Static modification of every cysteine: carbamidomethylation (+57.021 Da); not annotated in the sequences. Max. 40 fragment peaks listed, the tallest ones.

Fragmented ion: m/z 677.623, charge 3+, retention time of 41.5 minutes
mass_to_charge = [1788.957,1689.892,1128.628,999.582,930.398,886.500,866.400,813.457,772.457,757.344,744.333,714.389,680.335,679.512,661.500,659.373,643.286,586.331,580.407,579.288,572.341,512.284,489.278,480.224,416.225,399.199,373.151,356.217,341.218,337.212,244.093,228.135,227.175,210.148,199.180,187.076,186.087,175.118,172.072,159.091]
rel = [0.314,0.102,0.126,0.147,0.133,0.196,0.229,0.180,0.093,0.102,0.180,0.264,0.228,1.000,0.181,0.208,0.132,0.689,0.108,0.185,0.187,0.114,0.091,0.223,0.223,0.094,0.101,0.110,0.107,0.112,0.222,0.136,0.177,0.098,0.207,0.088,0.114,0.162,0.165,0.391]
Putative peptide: GQGEWIEDWGETYTGM[Oxidation]R
Confidence: 0.90
Mods: oxidation on M16
Monoisotopic mass: 2029.8476 Da
Share of listed intensity explained: 28%
Protein: Prolyl endopeptidase (LOC112289886, A0A2K1JRJ6)
Protein positions: 197-213
Observed mass: 2029.847 Da
Residues the ladder does not order: G1-Q2, G3-W9, G10-E11, T14-M16
Peak assignments:
- W immonium, 159.09
- y1, 175.12
- b2, 186.09
- y4-CH4SO, 416.23
- y4, 480.22
- y5-CH4SO, 579.29
- y5, 643.29
- y6-CH4SO, 680.34
- y6, 744.33
- y8-CH4SO, 866.40
- y8, 930.40

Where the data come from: The sample: organism: Physcomitrella patens. The protease used was trypsin. The instrument used was Q Exactive.